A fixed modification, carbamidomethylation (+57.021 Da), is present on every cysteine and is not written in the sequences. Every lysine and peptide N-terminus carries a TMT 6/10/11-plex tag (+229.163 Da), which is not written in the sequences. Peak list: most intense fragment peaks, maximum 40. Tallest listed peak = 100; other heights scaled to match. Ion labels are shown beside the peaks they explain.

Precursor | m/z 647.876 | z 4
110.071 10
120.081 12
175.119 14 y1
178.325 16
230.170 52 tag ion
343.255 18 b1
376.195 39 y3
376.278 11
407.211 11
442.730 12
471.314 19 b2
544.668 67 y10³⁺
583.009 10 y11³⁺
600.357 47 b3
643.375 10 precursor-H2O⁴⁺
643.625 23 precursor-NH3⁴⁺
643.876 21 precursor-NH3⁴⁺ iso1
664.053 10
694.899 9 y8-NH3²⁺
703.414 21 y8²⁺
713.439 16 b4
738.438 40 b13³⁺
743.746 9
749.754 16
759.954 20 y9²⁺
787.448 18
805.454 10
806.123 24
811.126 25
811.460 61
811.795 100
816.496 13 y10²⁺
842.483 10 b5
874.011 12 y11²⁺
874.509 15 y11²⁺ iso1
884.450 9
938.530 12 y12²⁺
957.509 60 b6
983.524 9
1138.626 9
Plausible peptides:
1) IQELEDLLAKEKDNSR (99%)
PTMs: only the fixed ones; Elemental formula: C104[13C]12H197N26[15N]3O36; Monoisotopic mass: 2587.4790 Da; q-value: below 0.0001; Protein match: Lamin-B1 (LMNB1, P20700); Protein's organism: Homo sapiens; Precursor neutral mass: 2587.475 Da; Order not fixed by the main ion series: A9-D13, N14-S15

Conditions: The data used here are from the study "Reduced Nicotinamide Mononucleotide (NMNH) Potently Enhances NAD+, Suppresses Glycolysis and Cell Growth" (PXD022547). Sample from Homo sapiens. Sample details: material: cultured cells. The protein sample was treated with trypsin for digestion. Measured on Orbitrap Fusion Lumos (HCD).